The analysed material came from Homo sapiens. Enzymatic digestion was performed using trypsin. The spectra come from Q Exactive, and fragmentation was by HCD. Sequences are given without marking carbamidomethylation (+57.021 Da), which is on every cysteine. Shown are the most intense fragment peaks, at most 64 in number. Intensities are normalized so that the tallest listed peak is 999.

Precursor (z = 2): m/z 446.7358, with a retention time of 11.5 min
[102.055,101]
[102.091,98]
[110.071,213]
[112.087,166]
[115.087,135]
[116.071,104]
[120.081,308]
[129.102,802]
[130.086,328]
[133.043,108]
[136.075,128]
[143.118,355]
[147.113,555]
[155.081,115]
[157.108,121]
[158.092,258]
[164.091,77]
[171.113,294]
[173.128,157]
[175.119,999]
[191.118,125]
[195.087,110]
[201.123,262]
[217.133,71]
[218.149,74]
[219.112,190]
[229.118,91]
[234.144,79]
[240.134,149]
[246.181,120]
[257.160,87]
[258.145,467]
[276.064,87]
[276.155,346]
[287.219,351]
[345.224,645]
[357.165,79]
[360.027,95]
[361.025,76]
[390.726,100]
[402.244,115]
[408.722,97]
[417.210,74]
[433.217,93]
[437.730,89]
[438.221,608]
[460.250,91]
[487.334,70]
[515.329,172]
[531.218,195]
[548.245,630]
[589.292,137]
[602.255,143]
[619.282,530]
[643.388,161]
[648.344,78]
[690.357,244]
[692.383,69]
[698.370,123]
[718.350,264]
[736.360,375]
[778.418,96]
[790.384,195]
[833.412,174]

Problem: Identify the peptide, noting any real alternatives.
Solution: RFQ(+0.98)DAVR
Match probability: 99%
Alternatives: none found

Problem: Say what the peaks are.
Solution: immonium R-NH3 112.087, immonium F 120.081, y1-H2O 157.108, y1-NH3 158.092, y1 175.119, y2-NH3 257.160, y3 345.224, b3 433.217, prec-H2O²⁺ 437.730, prec-NH3²⁺ 438.221, y4 460.250, b4-NH3 531.218, b4 548.245, y5 589.292, b5-NH3 602.255, b5 619.282, a6 690.357, b6 718.350, y6 736.360